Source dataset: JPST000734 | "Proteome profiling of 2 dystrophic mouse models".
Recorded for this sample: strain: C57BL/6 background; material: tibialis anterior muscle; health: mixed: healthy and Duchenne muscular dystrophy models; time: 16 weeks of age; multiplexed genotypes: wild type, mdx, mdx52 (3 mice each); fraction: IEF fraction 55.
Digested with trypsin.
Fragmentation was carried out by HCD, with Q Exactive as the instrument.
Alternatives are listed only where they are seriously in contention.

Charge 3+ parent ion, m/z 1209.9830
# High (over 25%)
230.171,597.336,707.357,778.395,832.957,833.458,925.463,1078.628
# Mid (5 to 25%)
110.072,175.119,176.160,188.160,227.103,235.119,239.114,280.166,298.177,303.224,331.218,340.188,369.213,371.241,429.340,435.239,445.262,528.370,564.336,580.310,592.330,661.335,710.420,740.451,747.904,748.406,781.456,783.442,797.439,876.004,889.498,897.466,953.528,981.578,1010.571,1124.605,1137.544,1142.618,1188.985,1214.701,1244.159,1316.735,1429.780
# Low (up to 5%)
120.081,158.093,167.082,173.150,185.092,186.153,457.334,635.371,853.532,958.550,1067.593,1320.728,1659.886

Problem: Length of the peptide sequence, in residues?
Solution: 28 residues in total.

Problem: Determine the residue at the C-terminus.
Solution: R, arginine.

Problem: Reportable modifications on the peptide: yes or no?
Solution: Yes. Modification entry: a TMT 6/10/11-plex tag on the N-terminus, a TMT 6/10/11-plex tag on K9 and oxidation on M27.

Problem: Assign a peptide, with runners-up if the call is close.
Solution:
1) (tmt)-TNFDAFPDK(tmt)VAIQLNDTHPSLAIPELM(ox)R	almost certain, 99%

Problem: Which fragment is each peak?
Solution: 110.072 -> immonium H | 120.081 -> immonium F | 158.093 -> y1-NH3 | 167.082 -> internal PS-H2O | 175.119 -> y1 | 185.092 -> internal PS | 227.103 -> internal PE | 230.171 -> cleaved tag | 235.119 -> internal HP | 239.114 -> internal TH | 280.166 -> internal PSL-H2O | 298.177 -> internal PSL | 303.224 -> a1 | 331.218 -> b1 | 340.188 -> internal IPE | 369.213 -> internal PSLA | 371.241 -> y3-CH4SO | 429.340 -> internal K(tmt)V-CO | 435.239 -> y3 | 445.262 -> b2 | 457.334 -> internal K(tmt)V | 528.370 -> internal K(tmt)VA | 564.336 -> a3 | 592.330 -> b3 | 597.336 -> y5-CH4SO | 661.335 -> y5 | 707.357 -> b4 | 710.420 -> y6-CH4SO | 740.451 -> internal PDK(tmt)VA | 747.904 -> b9(2+) | 748.406 -> b9(2+) isotope | 778.395 -> b5 | 781.456 -> y7-CH4SO | 797.439 -> b10(2+) | 832.957 -> b11(2+) | 833.458 -> b11(2+) isotope | 853.532 -> internal PDK(tmt)VAI | 889.498 -> b12(2+) | 897.466 -> a6 | 925.463 -> b6 | 953.528 -> b13(2+) | 981.578 -> y9-CH4SO | 1078.628 -> y10-CH4SO | 1124.605 -> b16(2+) | 1137.544 -> b8 | 1142.618 -> y10 | 1316.735 -> y12-CH4SO

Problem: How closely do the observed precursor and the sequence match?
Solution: The computed m/z is 1209.9797; the error is therefore +2.7 ppm.

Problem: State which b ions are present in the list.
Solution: b1, b2, b3, b4, b5, b6, b8, b9, b10, b11, b12, b13 and b16.

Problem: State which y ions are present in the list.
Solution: y1, y3, y5 and y10.

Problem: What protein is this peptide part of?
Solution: Glycogen phosphorylase, muscle form (Pygm, Q9WUB3), residues 325 to 352; the same sequence is also encoded elsewhere (other genes: 1).